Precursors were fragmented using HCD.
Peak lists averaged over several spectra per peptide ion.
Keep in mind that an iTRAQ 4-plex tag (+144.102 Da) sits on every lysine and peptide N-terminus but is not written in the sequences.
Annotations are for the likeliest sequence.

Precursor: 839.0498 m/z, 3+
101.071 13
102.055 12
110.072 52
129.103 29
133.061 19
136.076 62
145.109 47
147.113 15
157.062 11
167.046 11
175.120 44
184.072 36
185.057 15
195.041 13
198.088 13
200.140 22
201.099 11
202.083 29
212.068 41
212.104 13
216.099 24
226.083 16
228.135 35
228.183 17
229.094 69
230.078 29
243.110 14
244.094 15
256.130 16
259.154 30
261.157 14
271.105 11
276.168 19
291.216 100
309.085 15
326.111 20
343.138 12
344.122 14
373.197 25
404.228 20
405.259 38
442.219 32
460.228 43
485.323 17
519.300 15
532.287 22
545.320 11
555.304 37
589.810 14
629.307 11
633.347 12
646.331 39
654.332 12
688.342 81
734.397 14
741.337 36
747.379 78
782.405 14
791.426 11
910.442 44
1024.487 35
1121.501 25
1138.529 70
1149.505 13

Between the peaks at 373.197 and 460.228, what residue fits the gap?
They sit 87.031 apart, and that matches serine (S) (residue mass 87.032).

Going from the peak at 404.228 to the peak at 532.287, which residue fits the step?
The peaks are 128.059 apart, matching glutamine (Q) with residue mass 128.059.

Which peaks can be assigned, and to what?
101.071 is Q immonium, 136.076 is Y immonium, 145.109 is cleaved tag, 175.120 is y1, 184.072 is NS-H2O internal, 198.088 is TN-H2O internal, 200.140 is NI-CO internal, 201.099 is NN-CO internal, 202.083 is NS internal, 216.099 is TN internal, 228.135 is NI internal, 229.094 is NN internal, 243.110 is NQ internal, 259.154 is b1, 276.168 is y2, 373.197 is b2, 404.228 is y3, 442.219 is b3-H2O, 460.228 is b3, 532.287 is y4, 555.304 is b4-H2O, 629.307 is y5-NH3, 646.331 is y5, 688.342 is b5, 747.379 is y6, 910.442 is y7, 1024.487 is y8, 1121.501 is y9-NH3, 1138.529 is y9

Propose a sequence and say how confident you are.
NNSIDM(ox)NNSNINNYTNQQTR (99%)